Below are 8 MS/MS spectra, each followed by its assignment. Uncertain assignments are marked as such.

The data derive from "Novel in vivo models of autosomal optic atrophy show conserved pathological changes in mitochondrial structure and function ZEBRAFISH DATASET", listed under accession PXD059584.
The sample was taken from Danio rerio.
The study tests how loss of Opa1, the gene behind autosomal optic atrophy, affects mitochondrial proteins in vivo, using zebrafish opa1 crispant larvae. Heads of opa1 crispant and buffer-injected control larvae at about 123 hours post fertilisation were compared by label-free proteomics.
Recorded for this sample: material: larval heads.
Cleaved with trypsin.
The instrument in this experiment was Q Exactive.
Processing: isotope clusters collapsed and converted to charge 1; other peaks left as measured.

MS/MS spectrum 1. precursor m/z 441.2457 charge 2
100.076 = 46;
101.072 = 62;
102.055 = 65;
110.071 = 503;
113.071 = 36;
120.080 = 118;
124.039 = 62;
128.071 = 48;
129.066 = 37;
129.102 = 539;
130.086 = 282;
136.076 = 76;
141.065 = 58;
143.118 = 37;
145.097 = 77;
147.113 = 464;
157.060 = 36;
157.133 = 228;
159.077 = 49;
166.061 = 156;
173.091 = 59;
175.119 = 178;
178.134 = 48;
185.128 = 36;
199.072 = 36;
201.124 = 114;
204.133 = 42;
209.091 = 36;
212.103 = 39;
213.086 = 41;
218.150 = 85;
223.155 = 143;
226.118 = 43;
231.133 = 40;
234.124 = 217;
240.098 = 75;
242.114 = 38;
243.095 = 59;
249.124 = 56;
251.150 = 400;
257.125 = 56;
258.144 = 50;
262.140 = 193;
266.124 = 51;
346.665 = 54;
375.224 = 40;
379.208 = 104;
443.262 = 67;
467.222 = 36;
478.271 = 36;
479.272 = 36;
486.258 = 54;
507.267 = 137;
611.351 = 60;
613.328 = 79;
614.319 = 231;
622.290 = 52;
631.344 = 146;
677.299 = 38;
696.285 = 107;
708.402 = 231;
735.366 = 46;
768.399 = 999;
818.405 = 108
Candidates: {"LHQQIDK": "high"}
Precursor mass error: +0.2 ppm
Fragment annotation:
- 147.113: y1 +K
- 262.140: y2 +D
- 375.224: y3 +I
- 631.344: y5 +QQ
- 768.399: y6 +H
- 251.150: b2 +LH
- 379.208: b3 +Q
- 507.267: b4 +Q
- 129.102: y1-H2O
- 130.086: y1-NH3
- 486.258: y4-NH3
- 613.328: y5-H2O
- 614.319: y5-NH3
- 223.155: a2
- 479.272: a4
- 257.125: internal QQ
- 266.124: internal HQ
- 101.072: imm(Q)
- 110.071: imm(H)

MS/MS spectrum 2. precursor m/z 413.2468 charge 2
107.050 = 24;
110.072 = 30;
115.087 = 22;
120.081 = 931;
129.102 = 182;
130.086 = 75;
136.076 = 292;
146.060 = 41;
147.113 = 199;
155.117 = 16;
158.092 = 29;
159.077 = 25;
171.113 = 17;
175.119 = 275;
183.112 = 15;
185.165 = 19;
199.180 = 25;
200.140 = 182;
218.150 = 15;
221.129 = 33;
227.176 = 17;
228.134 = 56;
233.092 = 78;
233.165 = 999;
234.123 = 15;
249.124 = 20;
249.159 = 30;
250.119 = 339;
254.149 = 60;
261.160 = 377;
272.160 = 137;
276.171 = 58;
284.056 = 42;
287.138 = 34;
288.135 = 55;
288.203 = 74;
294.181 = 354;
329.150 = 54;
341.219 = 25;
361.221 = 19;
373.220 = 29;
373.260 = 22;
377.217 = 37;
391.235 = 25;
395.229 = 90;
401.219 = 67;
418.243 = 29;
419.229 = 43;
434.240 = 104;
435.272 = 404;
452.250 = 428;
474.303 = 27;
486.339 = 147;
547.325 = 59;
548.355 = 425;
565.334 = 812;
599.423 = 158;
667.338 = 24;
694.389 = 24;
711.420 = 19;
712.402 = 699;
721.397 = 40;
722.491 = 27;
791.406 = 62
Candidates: {"IFIGTFK": "very high"}
Precursor mass error: -0.7 ppm
Fragment annotation:
- 147.113: y1 +K
- 294.181: y2 +F
- 395.229: y3 +T
- 452.250: y4 +G
- 565.334: y5 +I
- 712.402: y6 +F
- 261.160: b2 +IF
- 129.102: y1-H2O
- 130.086: y1-NH3
- 276.171: y2-H2O
- 377.217: y3-H2O
- 434.240: y4-H2O
- 547.325: y5-H2O
- 694.389: y6-H2O
- 233.165: a2
- 159.077: internal GT
- 171.113: internal IG
- 221.129: internal TF-CO
- 249.124: internal TF
- 254.149: internal IGT-H2O
- 272.160: internal IGT
- 419.229: internal FIGT
- 120.081: imm(F)

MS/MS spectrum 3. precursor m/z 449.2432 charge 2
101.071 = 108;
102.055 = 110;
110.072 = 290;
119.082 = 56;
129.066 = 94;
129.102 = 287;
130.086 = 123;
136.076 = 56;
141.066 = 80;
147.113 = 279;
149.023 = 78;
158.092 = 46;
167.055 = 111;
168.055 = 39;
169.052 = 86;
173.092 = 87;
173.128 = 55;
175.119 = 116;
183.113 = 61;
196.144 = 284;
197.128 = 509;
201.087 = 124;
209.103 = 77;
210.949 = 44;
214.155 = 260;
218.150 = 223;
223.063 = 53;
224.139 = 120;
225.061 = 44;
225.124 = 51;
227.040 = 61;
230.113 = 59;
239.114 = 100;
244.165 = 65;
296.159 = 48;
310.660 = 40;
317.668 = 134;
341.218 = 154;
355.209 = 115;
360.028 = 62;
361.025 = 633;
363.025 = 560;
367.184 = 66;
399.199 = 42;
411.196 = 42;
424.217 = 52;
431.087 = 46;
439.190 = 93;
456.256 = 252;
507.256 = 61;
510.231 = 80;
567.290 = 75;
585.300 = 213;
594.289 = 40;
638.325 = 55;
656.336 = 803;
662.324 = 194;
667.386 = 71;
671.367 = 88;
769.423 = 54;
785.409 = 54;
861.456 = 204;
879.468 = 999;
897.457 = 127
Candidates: {"QLAETHAK": "very high"}
Precursor mass error: +0.3 ppm
Fragment annotation:
- 147.113: y1 +K
- 218.150: y2 +A
- 355.209: y3 +H
- 456.256: y4 +T
- 585.300: y5 +E
- 656.336: y6 +A
- 769.423: y7 +L
- 129.102: y1-H2O
- 130.086: y1-NH3
- 567.290: y5-H2O
- 638.325: y6-H2O
- 224.139: b2-H2O
- 225.124: b2-NH3
- 296.159: b3-NH3
- 424.217: b4-H2O
- 662.324: b6-H2O
- 367.184: b7-H2O++
- 101.071: a1
- 214.155: a2
- 102.055: imm(E)
- 110.072: imm(H)

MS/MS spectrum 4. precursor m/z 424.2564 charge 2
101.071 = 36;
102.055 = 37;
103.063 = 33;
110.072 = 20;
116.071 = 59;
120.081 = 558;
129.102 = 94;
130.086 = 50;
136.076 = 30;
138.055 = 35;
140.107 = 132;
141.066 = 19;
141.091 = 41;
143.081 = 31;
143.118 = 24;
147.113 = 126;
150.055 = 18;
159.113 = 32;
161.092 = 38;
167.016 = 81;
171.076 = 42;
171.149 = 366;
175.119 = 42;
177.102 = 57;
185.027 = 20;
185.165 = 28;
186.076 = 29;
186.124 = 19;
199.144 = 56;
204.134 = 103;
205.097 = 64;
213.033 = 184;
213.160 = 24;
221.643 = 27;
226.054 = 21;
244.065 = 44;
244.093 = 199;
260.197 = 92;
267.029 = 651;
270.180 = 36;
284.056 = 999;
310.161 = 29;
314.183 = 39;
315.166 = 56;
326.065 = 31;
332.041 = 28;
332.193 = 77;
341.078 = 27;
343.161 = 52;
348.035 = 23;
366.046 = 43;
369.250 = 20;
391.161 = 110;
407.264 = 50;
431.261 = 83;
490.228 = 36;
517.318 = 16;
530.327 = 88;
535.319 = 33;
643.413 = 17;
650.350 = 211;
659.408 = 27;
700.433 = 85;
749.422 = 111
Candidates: {"FGIVVQGK": "very high"}
Precursor mass error: +2.2 ppm
Fragment annotation:
- 147.113: y1 +K
- 204.134: y2 +G
- 332.193: y3 +Q
- 431.261: y4 +V
- 530.327: y5 +V
- 643.413: y6 +I
- 700.433: y7 +G
- 205.097: b2 +FG
- 129.102: y1-H2O
- 130.086: y1-NH3
- 186.124: y2-H2O
- 314.183: y3-H2O
- 315.166: y3-NH3
- 177.102: a2
- 270.180: internal GIV
- 369.250: internal GIVV
- 101.071: imm(Q)
- 120.081: imm(F)

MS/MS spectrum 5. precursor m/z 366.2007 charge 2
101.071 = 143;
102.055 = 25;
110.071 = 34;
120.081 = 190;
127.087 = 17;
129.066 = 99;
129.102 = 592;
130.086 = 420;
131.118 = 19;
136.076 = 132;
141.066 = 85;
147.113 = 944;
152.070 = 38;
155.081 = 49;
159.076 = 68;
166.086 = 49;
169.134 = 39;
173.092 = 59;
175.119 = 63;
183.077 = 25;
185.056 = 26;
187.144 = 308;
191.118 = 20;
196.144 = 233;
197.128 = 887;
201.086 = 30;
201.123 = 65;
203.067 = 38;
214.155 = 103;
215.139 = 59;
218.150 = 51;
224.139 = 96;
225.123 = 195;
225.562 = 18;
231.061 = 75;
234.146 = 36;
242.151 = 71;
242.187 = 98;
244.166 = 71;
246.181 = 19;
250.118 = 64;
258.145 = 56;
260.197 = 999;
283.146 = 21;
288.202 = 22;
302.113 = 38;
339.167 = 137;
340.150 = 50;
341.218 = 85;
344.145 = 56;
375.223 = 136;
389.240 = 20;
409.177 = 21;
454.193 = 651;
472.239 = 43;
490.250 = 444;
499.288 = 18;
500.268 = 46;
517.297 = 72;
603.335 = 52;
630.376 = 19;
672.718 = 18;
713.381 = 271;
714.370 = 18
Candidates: {"GALDDLK": "moderate"}
Fragment annotation:
- 147.113: y1 +K
- 260.197: y2 +L
- 375.223: y3 +D
- 490.250: y4 +D
- 603.335: y5 +L
- 129.066: b2 +GA
- 242.151: b3 +L
- 129.102: y1-H2O
- 130.086: y1-NH3
- 242.187: y2-H2O
- 472.239: y4-H2O
- 224.139: b3-H2O
- 339.167: b4-H2O
- 454.193: b5-H2O
- 101.071: a2
- 214.155: a3
- 203.067: internal DD-CO
- 231.061: internal DD
- 344.145: internal LDD

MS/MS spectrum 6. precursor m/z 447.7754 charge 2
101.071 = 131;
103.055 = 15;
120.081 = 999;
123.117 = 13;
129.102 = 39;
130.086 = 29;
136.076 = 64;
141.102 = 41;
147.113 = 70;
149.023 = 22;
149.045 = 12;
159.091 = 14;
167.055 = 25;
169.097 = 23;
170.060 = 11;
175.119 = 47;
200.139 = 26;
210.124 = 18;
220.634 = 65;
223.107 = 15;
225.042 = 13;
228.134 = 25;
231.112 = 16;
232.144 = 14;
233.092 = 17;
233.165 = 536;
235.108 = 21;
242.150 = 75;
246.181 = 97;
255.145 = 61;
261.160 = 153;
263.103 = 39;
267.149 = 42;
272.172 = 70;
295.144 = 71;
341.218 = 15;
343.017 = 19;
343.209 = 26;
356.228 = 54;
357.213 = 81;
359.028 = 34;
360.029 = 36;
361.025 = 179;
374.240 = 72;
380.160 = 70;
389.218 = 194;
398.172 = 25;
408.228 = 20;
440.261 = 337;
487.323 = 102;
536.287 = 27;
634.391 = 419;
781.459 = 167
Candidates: {"LFFLQVK": "high"}
Precursor mass error: -1.4 ppm
Fragment annotation:
- 147.113: y1 +K
- 246.181: y2 +V
- 374.240: y3 +Q
- 487.323: y4 +L
- 634.391: y5 +F
- 781.459: y6 +F
- 261.160: b2 +LF
- 408.228: b3 +F
- 129.102: y1-H2O
- 130.086: y1-NH3
- 356.228: y3-H2O
- 357.213: y3-NH3
- 233.165: a2
- 200.139: internal QV-CO
- 228.134: internal QV
- 242.150: internal LQ
- 267.149: internal FF-CO
- 295.144: internal FF
- 341.218: internal LQV
- 389.218: internal FLQ
- 536.287: internal FFLQ
- 101.071: imm(Q)
- 120.081: imm(F)

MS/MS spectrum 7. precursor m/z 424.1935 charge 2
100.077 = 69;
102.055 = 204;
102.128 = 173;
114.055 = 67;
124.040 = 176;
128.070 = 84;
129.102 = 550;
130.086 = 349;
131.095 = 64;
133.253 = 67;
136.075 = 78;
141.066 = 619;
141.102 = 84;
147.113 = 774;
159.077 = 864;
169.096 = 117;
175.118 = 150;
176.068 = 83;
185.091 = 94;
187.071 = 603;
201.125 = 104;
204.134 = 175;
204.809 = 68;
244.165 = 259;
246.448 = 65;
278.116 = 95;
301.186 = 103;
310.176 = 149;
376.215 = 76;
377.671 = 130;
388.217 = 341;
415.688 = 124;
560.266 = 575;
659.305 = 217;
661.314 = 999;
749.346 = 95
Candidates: {"GETGDSGPK": "high"}
Precursor mass error: +0.6 ppm
Fragment annotation:
- 147.113: y1 +K
- 244.165: y2 +P
- 301.186: y3 +G
- 388.217: y4 +S
- 560.266: y6 +GD
- 661.314: y7 +T
- 187.071: b2 +GE
- 129.102: y1-H2O
- 130.086: y1-NH3
- 159.077: a2
- 102.055: imm(E)

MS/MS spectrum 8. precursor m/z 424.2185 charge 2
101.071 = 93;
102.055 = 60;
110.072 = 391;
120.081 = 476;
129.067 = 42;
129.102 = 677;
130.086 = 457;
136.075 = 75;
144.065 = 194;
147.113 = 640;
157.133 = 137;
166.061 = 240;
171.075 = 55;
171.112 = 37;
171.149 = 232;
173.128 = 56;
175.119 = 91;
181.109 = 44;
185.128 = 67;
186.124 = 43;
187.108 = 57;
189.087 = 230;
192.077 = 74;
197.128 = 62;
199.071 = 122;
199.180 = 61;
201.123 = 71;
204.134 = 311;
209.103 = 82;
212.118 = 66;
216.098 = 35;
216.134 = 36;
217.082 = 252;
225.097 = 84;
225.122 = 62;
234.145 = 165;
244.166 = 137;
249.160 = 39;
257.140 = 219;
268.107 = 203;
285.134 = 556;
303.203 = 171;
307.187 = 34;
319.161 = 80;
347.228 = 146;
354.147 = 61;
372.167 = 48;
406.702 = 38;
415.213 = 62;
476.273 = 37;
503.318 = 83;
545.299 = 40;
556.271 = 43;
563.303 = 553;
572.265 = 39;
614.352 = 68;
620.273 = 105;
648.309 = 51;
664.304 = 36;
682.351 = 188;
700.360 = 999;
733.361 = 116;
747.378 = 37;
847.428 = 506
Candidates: {"FHSELSK": "high"}
Precursor mass error: -1.3 ppm
Fragment annotation:
- 147.113: y1 +K
- 234.145: y2 +S
- 347.228: y3 +L
- 476.273: y4 +E
- 563.303: y5 +S
- 700.360: y6 +H
- 285.134: b2 +FH
- 372.167: b3 +S
- 129.102: y1-H2O
- 130.086: y1-NH3
- 216.134: y2-H2O
- 682.351: y6-H2O
- 257.140: a2
- 415.213: parent-H2O++
- 847.428: parent
- 173.128: internal LS-CO
- 189.087: internal SE-CO
- 199.071: internal SE-H2O
- 201.123: internal LS
- 217.082: internal SE
- 225.097: internal HS
- 102.055: imm(E)
- 110.072: imm(H)
- 120.081: imm(F)